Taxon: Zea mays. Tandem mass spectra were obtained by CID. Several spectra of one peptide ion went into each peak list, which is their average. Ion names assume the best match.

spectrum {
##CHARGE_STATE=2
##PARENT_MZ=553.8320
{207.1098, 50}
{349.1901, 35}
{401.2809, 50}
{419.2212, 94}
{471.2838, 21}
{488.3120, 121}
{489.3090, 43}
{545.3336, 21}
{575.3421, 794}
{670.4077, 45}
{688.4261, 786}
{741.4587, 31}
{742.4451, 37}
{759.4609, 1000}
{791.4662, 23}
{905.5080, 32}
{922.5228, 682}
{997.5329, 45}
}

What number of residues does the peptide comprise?
10 residues long.

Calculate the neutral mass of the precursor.
A neutral mass of 1105.649 Da follows from (m/z − 1.00728) × 2.

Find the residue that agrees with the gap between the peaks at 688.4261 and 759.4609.
The gap equals 71.0348 and corresponds to alanine (A), which has a residue mass of 71.0371.

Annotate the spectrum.
- y7, 759.4609
- y5, 575.3421
- y6, 688.4261
- y8, 922.5228
- y4, 488.3120
- b4, 419.2212
- y3, 401.2809
- y6-H2O, 670.4077
- y4+i, 489.3090
- y4-NH3, 471.2838

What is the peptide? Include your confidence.
ALYAISSLIR [very strong, 99%]

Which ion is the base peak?
m/z 759.4609 is due to y7, that is, the last 7 residues (AISSLIR), charge 1+.

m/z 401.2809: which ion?
m/z 401.2809 is labelled y3, which refers to the last 3 residues (LIR), charge 1+.

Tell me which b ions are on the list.
b4.